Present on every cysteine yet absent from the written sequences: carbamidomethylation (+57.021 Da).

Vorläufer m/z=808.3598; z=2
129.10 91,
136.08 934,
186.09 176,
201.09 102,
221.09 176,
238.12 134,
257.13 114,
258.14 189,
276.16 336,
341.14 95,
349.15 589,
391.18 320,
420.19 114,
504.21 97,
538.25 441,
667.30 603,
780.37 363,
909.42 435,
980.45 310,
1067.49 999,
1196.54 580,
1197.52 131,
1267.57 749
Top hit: YGQAESAEIEFDEK
Conf.: 0.99
Modifications: none; Molecular formula: C70H102N16O28; Precursor mass error: +0.1 ppm; Explained intensity: 94%; Bonds covered: 11 of 13; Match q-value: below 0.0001; Species: Streptococcus mutans; Order not shown by the fragments: Y1-G2, E13-K14
Assignments:
276.16	y2
391.18	y3
538.25	y4
667.30	y5
780.37	y6
909.42	y7
980.45	y8
1067.49	y9
1196.54	y10
1267.57	y11
221.09	b2
349.15	b3
420.19	b4
129.10	y1-H2O
258.14	y2-H2O
186.09	int GQ
201.09	int AE
257.13	int GQA
136.08	immonium Y

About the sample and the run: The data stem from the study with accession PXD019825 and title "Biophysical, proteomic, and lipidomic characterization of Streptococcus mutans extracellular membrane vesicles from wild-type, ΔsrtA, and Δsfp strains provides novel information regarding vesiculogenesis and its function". Sample origin: Streptococcus mutans serotype C. Experimental condition: material: cytoplasmic membrane; medium: Terleckyj defined medium; genotype: sfp deletion. Protease: trypsin. Spectra from Q Exactive HF.